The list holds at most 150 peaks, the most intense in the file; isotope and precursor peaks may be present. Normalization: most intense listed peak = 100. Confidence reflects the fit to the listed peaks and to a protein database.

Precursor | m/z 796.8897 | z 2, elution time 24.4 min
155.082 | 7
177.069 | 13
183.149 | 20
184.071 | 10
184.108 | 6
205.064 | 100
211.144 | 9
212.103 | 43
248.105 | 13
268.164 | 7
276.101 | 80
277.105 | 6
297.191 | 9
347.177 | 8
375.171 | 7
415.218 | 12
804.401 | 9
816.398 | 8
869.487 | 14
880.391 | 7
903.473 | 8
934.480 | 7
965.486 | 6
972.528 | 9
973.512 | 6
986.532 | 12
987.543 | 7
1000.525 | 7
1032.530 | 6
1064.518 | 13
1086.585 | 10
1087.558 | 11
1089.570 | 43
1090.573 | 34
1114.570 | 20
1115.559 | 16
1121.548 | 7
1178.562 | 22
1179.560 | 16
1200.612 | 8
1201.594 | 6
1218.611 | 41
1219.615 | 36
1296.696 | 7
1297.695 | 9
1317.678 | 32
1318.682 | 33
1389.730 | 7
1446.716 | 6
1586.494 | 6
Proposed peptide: M(+15.99)GAVEGYRIAGGPLGE
Certainty: confident
PTMs: oxidation on M1 | Formula: C68H109N19O23S | Precursor mass error: -1.0 ppm | Backbone bonds with an ion: 9 of 15 | Measured neutral mass: 1591.765 Da
Assignments: y4 = 415.218; y9 = 869.487; y11 = 1089.570; y12 = 1218.611; y13 = 1317.678; b2 = 205.064; b3 = 276.101; b4 = 375.171; b8 = 880.391; b10 = 1064.518; b11 = 1121.548; b12 = 1178.562; y12-17 = 1201.594; b3-64 = 212.103; b8-64 = 816.398; b10-64 = 1000.525; b12-64 = 1114.570; a2 = 177.069; a3 = 248.105; a4 = 347.177; int GP = 155.082; int PL-28 = 183.149; int PL = 211.144; int GPL = 268.164; b3 isotope = 277.105; y11 isotope = 1090.573; b12 isotope = 1179.560; y12 isotope = 1219.615; y13 isotope = 1318.682

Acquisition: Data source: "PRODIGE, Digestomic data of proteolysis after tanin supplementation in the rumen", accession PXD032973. The sample originates from Medicago x varia. The study examines how tannin supplementation affects the fate of dietary alfalfa protein along the ruminant digestive tract, using a dynamic in vitro digester under controlled conditions. Peptides and proteins released during digestion were identified by high-resolution LC-MS/MS with label-free quantitation. These are peptides measured without any protease digest.